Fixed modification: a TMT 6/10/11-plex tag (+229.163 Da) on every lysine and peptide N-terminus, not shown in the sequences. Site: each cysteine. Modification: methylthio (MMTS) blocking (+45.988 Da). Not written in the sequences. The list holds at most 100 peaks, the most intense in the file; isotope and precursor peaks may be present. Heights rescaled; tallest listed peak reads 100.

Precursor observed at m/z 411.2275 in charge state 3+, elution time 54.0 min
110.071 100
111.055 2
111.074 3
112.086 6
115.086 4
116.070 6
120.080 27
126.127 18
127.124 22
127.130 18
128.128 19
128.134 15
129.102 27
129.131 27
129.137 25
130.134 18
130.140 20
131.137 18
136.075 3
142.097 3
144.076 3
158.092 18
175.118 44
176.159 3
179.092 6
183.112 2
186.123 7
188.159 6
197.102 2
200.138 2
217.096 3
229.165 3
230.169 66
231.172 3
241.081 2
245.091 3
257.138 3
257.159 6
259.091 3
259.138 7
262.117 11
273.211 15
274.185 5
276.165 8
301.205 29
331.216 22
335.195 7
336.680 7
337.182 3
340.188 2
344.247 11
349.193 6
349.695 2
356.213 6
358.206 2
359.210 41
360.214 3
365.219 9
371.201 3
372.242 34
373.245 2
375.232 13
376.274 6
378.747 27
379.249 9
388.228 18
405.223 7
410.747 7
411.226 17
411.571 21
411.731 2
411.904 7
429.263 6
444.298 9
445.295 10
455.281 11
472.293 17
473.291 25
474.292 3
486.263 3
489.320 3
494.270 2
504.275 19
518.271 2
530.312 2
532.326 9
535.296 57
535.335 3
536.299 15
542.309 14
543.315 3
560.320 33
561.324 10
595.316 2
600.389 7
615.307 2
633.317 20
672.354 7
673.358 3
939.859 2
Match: AATSHFNVR
Match probability: 0.99
Mass error: -5.3 ppm
Share of listed intensity explained: 68%
Backbone bonds with an ion: 8 of 8
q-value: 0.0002
Measured neutral mass: 1230.661 Da
Residues the ladder does not order: none
Matched peaks: 110.07: imm. H; 111.07: imm. H 13C; 112.09: imm. R-NH3; 120.08: imm. F; 126.13: tag reporter; 127.12: tag reporter; 127.13: tag reporter; 128.13: tag reporter; 128.13: tag reporter; 129.13: tag reporter; 129.14: tag reporter; 130.13: tag reporter; 130.14: tag reporter; 131.14: tag reporter; 158.09: y1-NH3; 175.12: y1; 230.17: tag ion; 231.17: tag ion 13C; 257.16: y2-NH3; 262.12: int. FN; 273.21: a1; 274.19: y2; 301.21: b1; 336.68: y5(2+); 337.18: y5(2+) 13C; 340.19: b5-H2O(2+); 344.25: a2; 349.19: b5(2+); 349.70: b5(2+) 13C; 371.20: y3-NH3; 372.24: b2; 373.25: b2 13C; 388.23: y3; 405.22: prec-H2O(3+); 411.23: prec(3+); 445.30: a3; 455.28: b3-H2O; 473.29: b3; 474.29: b3 13C; 518.27: y4-NH3; 532.33: a4; 535.30: y4; 536.30: y4 13C; 542.31: b4-H2O; 543.32: b4-H2O 13C; 560.32: b4; 561.32: b4 13C; 672.35: y5; 673.36: y5 13C

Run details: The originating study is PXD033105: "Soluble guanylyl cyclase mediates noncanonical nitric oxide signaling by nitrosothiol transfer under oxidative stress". Organisms in this study: Mus musculus and Rattus norvegicus. Peptides were generated by digestion with trypsin. Source instrument: Q Exactive HF.